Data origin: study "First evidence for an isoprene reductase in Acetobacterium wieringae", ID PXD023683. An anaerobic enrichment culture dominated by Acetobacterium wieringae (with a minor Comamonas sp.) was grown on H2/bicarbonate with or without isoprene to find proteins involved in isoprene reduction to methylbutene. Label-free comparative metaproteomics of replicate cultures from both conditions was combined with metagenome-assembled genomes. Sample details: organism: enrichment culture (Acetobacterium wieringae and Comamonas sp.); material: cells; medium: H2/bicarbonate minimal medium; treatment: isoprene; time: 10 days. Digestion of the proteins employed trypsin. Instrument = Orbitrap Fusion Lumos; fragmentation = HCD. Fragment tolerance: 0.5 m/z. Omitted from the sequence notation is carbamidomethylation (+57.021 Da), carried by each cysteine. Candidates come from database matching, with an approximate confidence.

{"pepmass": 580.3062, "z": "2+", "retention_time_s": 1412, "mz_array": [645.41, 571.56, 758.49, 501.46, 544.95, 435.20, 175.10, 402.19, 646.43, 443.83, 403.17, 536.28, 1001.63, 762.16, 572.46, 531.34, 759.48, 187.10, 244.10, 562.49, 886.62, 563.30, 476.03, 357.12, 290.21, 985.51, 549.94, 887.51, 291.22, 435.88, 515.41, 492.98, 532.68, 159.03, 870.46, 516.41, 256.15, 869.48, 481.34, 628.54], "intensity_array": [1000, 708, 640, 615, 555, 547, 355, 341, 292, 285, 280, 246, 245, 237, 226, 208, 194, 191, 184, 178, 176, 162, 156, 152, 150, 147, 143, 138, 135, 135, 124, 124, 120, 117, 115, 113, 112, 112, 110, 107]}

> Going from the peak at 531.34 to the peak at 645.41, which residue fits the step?
The distance between the peaks is 114.07, which fits the residue mass of asparagine (N), 114.04.

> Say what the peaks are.
159.03 b2; 175.10 y1; 256.15 b3-18; 290.21 y2; 402.19 b4; 435.88 b8^2; 443.83 y7^2; 501.46 y8^2; 515.41 b5; 531.34 y4; 544.95 y9^2; 571.56 parent-18^2; 645.41 y5; 646.43 y5 iso1; 758.49 y6; 759.48 y6 iso1; 869.48 y7-17; 870.46 b8; 886.62 y7; 985.51 b9; 1001.63 y8

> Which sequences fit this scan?
ASDQINKLDR
Match confidence: 99%

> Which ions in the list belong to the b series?
b2, b4, b5, b8 and b9.

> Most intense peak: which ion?
m/z 645.41 corresponds to y5, i.e. the last 5 residues (NKLDR), charge 1+.

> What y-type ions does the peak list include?
y1, y2, y4, y5, y6, y7, y8 and y9.

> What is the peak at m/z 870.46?
Ion b8 is the peak at m/z 870.46: the first 8 residues (ASDQINKL), charge 1+.